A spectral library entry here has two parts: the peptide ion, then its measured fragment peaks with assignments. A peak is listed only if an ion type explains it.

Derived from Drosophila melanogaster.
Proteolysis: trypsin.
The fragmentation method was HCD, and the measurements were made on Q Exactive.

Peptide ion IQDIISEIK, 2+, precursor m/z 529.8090
101.071 ... 15 "Imm-Q" | 102.055 ... 21 "Imm-E" | 129.102 ... 100 "y1-H2O" | 130.086 ... 19 "y1-NH3" | 147.113 ... 35 "y1" | 225.123 ... 13 "b2-NH3" | 242.150 ... 15 "b2" | 260.197 ... 24 "y2" | 357.177 ... 13 "b3" | 476.271 ... 22 "y4"
589.357 ... 12 "y5" | 817.468 ... 23 "y7"
Certainty: 99%

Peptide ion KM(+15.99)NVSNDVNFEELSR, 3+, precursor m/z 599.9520
102.055 ... 29 "Imm-E" | 120.081 ... 100 "Imm-F" | 175.119 ... 52 "y1" | 375.234 ... 20 "y3" | 403.177 ... 19 "b7^2+" | 489.249 ... 20 "b4" | 504.279 ... 36 "y4" | 633.321 ... 53 "y5" | 741.351 ... 19 "b7-CH4SO" | 780.390 ... 33 "y6"
805.348 ... 49 "b7" | 877.408 ... 22 "y7-NH3" | 894.430 ... 65 "y7"
Certainty: 99%

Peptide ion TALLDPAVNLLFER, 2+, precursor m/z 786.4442
102.055 ... 4 "Imm-E" | 120.081 ... 12 "Imm-F" | 145.097 ... 16 "a2" | 169.097 ... 6 "PA internal" | 173.092 ... 53 "b2" | 175.119 ... 11 "y1" | 199.180 ... 10 "LL-CO internal" | 227.175 ... 9 "LL internal" | 268.165 ... 6 "b3-H2O" | 286.176 ... 41 "b3"
342.202 ... 17 "LLD internal" | 383.191 ... 4 "DPAV internal" | 451.227 ... 5 "y3" | 495.292 ... 4 "PAVNL internal" | 529.803 ... 7 "y9^2+" | 564.312 ... 5 "y4" | 791.442 ... 10 "y6" | 890.511 ... 9 "y7" | 961.546 ... 6 "y8" | 1058.598 ... 100 "y9"
1173.624 ... 27 "y10" | 1286.708 ... 12 "y11"
Certainty: 99%

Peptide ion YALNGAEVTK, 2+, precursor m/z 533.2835
102.055 ... 4 "Imm-E" | 129.103 ... 21 "y1-H2O" | 130.087 ... 6 "y1-NH3" | 136.076 ... 100 "Imm-Y" | 147.113 ... 11 "y1" | 183.113 ... 6 "VT-H2O internal" | 200.139 ... 4 "LN-CO internal" | 201.123 ... 5 "VT internal" | 207.113 ... 75 "a2" | 228.134 ... 6 "LN internal"
230.150 ... 4 "y2-H2O" | 235.108 ... 41 "b2" | 243.109 ... 6 "NGA internal" | 248.161 ... 13 "y2" | 347.229 ... 10 "y3" | 372.152 ... 10 "NGAE internal" | 476.274 ... 5 "y4" | 604.331 ... 15 "y6" | 701.346 ... 8 "y7-NH3" | 718.373 ... 25 "y7"
831.458 ... 18 "y8" | 902.500 ... 6 "y9"
Certainty: 99%

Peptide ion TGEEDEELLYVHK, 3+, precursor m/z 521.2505
102.055 ... 46 "Imm-E" | 110.072 ... 100 "Imm-H" | 129.102 ... 96 "y1-H2O" | 130.086 ... 30 "y1-NH3" | 131.081 ... 26 "a2" | 136.076 ... 47 "Imm-Y" | 141.066 ... 12 "b2-H2O" | 147.113 ... 40 "y1" | 159.076 ... 36 "b2" | 266.161 ... 19 "y2-H2O"
284.172 ... 36 "y2" | 383.239 ... 14 "y3" | 546.304 ... 24 "y4" | 659.386 ... 18 "y5"
Certainty: 99%